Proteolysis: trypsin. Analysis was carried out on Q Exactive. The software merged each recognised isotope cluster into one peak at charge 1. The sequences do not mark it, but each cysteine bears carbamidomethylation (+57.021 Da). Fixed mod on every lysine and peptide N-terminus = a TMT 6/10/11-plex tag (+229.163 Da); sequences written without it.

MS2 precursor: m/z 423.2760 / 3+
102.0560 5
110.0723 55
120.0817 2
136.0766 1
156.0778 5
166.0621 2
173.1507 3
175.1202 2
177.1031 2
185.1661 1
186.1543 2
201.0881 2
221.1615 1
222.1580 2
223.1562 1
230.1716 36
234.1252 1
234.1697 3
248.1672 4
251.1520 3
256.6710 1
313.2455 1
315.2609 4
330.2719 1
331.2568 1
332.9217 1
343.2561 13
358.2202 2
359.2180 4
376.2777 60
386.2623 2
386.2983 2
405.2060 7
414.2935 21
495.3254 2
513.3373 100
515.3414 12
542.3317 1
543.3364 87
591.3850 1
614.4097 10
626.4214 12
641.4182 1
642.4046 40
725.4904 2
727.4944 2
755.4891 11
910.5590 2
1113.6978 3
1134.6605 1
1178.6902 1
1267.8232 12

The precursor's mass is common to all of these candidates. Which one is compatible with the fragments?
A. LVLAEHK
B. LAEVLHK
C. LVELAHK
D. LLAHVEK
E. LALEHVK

Option B: LAEVLHK. b and y ion matches: 4 for A, 9 for B, 4 for C, 2 for D and 3 for E.

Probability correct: 0.99
What each peak is:
376.2777  y1
513.3373  y2
626.4214  y3
725.4904  y4
343.2561  b1
414.2935  b2
543.3364  b3
642.4046  b4
755.4891  b5
495.3254  y2-H2O
315.2609  a1
386.2983  a2
515.3414  a3
614.4097  a4
727.4944  a5
1267.8232  p
201.0881  int. AE
223.1562  int. LH-CO
251.1520  int. LH
102.0560  immonium E
110.0723  immonium H
230.1716  tag ion